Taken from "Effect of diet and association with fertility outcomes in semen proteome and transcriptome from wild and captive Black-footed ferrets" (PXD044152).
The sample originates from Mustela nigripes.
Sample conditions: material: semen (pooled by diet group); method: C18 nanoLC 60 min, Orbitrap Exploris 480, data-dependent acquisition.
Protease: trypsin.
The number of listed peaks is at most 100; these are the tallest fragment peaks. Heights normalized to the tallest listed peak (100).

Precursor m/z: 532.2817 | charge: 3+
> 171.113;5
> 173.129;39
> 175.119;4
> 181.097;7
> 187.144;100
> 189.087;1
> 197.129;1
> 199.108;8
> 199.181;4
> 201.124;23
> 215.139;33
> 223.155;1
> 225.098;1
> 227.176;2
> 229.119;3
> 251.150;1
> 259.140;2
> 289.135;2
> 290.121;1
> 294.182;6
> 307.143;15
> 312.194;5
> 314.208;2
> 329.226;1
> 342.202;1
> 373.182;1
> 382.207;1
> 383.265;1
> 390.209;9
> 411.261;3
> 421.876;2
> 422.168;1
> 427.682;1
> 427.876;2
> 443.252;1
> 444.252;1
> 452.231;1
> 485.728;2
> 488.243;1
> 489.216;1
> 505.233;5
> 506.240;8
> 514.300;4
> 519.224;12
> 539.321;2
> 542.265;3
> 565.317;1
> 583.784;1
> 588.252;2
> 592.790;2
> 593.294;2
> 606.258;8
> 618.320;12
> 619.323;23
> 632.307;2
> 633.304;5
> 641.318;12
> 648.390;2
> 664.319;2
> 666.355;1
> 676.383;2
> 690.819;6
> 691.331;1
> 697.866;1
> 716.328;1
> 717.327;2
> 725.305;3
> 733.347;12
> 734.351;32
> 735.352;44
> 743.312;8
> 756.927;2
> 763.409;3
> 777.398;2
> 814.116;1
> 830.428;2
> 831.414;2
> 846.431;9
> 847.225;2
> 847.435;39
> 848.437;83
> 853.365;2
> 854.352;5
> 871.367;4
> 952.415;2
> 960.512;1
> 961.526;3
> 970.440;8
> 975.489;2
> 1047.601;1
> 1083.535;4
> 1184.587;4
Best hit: SIIPTIVQHSPDC[Carbamidomethyl]K - 0.99
Modified residues: carbamidomethylation on C13 | Chemical formula: C69H115N19O22S | Calculated mass: 1593.8185 Da | Share of listed intensity explained: 27% | Bond coverage: 11 of 13 | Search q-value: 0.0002 | Observed mass: 1593.823 Da | Order taken from the database: S1-I2, C13-K14
Peak labels: 173.129 is a2, 201.124 is b2, 307.143 is y2, 641.318 is y11(2+), 519.224 is y4, 606.258 is y5, 743.312 is y6, 970.440 is y8, 294.182 is internal IPT-18, 312.194 is internal IPT, 854.352 is y7-17, 1184.587 is y10, 1083.535 is y9, 871.367 is y7, 542.265 is y9(2+), 725.305 is y6-18, 411.261 is b4, 593.294 is y10(2+) iso1, 592.790 is y10(2+), 676.383 is internal PTIVQH, 952.415 is y8-18, 632.307 is y11-18(2+), 289.135 is y2-18, 853.365 is y7-18, 314.208 is b3, 485.728 is y8(2+), 588.252 is y5-18, 539.321 is internal PTIVQ, 383.265 is a4, 697.866 is y12(2+), 422.168 is y3, 290.121 is y2-17, 427.682 is y7-17(2+), 583.784 is y10-18(2+)
Likely interfering peptide: TLLDIDNTR (2+, m/z 530.79): 175.119 is y1, 215.139 is b2, 390.209 is y3, 443.252 is b4, 505.233 is y4, 618.320 is y5, 733.347 is y6, 846.431 is y7